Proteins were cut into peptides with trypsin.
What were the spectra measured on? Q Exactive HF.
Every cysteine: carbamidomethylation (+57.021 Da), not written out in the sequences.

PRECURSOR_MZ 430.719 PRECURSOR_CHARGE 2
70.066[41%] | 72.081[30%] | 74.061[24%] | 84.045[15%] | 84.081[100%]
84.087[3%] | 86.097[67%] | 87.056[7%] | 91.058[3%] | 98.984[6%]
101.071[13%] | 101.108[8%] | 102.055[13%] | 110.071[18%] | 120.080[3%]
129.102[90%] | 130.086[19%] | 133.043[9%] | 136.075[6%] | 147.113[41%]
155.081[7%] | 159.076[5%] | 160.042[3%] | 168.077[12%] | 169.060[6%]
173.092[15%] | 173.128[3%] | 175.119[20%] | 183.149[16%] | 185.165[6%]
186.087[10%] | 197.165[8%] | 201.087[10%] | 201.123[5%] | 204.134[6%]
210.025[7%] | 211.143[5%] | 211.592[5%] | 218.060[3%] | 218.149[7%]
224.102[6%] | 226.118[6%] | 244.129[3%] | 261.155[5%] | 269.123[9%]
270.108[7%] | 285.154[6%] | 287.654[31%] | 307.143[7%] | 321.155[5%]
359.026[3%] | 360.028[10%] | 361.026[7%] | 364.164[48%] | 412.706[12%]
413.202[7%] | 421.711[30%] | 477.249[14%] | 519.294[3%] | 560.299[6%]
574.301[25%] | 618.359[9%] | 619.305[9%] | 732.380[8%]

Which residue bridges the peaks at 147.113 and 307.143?
The peaks are 160.030 apart, matching cysteine (C) with carbamidomethylation with residue mass 160.031.

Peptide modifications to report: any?
No, nothing to report.

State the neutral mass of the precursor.
Computed: 859.423 Da. Method: (m/z − 1.00728) × 2.

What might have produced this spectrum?
QGTPIGCK
ID confidence: 0.99
Runners-up: none in contention

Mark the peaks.
Imm-P: 70.066
Imm-T: 74.061
Imm-Q-NH3: 84.045
Imm-K-NH3: 84.081
Imm-L/I: 86.097
a1: 101.071
Imm-K: 101.108
y1-H2O: 129.102
y1-NH3: 130.086
Imm-C(cam): 133.043
y1: 147.113
internal-GT: 159.076
b2-H2O: 168.077
b2-NH3: 169.060
internal-PI-CO: 183.149
b2: 186.087
internal-PI: 211.143
internal-GC: 218.060
b3-H2O: 269.123
b3-NH3: 270.108
y5²⁺: 287.654
y2: 307.143
y3: 364.164
prec-H2O²⁺: 421.711
y4: 477.249
y5: 574.301

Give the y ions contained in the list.
y1, y2, y3, y4 and y5.

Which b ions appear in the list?
b2.